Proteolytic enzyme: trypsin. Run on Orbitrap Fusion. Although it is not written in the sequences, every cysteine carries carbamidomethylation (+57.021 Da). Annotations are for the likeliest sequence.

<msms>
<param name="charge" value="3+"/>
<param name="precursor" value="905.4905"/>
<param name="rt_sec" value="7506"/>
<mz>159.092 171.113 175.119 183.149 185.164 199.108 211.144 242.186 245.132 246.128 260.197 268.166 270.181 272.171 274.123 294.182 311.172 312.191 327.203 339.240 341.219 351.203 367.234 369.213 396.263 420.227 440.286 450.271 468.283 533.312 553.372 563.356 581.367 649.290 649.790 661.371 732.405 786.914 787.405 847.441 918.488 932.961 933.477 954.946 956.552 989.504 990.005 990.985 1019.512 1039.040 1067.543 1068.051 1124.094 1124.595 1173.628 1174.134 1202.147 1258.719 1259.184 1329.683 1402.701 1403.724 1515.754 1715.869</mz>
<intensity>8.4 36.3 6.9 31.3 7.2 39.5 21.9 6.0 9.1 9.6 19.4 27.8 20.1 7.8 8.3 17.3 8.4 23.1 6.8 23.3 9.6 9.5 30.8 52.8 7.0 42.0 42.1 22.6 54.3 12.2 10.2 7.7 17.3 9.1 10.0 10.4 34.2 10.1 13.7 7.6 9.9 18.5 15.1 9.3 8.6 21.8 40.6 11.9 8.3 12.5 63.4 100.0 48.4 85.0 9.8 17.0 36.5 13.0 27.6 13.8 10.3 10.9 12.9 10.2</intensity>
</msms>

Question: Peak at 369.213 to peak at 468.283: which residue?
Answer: Delta = 99.070; match: valine (V) (residue mass 99.068).

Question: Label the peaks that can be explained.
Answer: 1068.051 [y_20^2 M+1]; 1124.595 [y_21^2 M+1]; 1067.543 [y_20^2]; 468.283 [b_5]; 369.213 [b_4]; 1124.094 [y_21^2]; 440.286 [a_5]; 420.227 [y_3]; 990.005 [y_18^2 M+1]; 199.108 [b_2]; 1202.147 [y_23^2]; 171.113 [a_2]; 732.405 [y_7]; 183.149 [PL-CO internal]; 367.234 [PLGV internal]; 268.166 [PLG internal]; 312.191 [b_3]; 450.271 [b_5-H2O]; 211.144 [PL internal]; 989.504 [y_18^2]; 270.181 [LGV internal]; 260.197 [y_2]; 932.961 [y_17^2]; 581.367 [b_6]; 294.182 [b_3-H2O]; 1174.134 [y_22^2 M+1]; 1329.683 [y_13]; 1039.040 [y_19^2]; 533.312 [y_4]; 661.371 [y_6]; 553.372 [a_6]; 786.914 [y_15^2]; 1173.628 [y_22^2]; 341.219 [a_4]; 246.128 [LC-CO internal]; 351.203 [b_4-H2O]; 311.172 [PNV internal]; 274.123 [LC internal]; 1019.512 [y_10]; 563.356 [b_6-H2O]; 847.441 [y_8]; 327.203 [GVIG internal]; 242.186 [y_2-H2O]

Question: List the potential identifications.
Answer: TPLGVIGVIYESRPNVTADAGALCLK (confidence 99%)

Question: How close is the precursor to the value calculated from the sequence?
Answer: Against the calculated m/z of 905.4897, the error is +0.9 ppm.

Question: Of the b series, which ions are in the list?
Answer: b2, b3, b4, b5 and b6.

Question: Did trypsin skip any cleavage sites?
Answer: None present.